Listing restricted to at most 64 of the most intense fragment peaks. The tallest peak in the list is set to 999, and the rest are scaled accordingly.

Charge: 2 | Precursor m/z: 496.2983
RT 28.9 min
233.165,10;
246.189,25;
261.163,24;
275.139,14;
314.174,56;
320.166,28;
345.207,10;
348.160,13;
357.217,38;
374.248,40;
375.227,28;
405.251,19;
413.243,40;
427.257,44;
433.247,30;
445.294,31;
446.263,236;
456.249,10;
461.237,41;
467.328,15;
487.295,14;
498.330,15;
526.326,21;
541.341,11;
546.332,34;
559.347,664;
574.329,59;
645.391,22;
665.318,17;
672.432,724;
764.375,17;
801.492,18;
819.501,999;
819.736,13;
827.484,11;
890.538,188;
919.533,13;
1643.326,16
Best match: TAIFLAEVK (confidence 50%) / TIAFLAEVK (confidence 25%)
Peak labels for the leading candidate: 819.50 = y7, 559.35 = y5, 446.26 = y4, 890.54 = y8, 314.17 = internal-LAE, 374.25 = internal-IFL, 413.24 = internal-LAEV, 357.22 = y3-H2O, 546.33 = b5, 433.25 = b4, 375.23 = y3, 261.16 = internal-IF, 405.25 = a4, 801.49 = y7-H2O, 487.30 = prec-H2O++, 541.34 = y5-H2O, 233.17 = internal-IF-CO

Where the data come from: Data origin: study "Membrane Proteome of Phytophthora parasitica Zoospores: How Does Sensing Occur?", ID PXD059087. The material is from Phytophthora nicotianae. Experimental condition: material: zoospore flagella membrane fraction; time: zoospore stage; medium: V8 liquid medium, then 2% water agar for 7 days, zoospores released in water; extract: membrane-enriched (Mem-PER), SDS-PAGE gel band in-gel tryptic digest. The peptides come from proteins digested with trypsin. Data were collected on timsTOF Pro.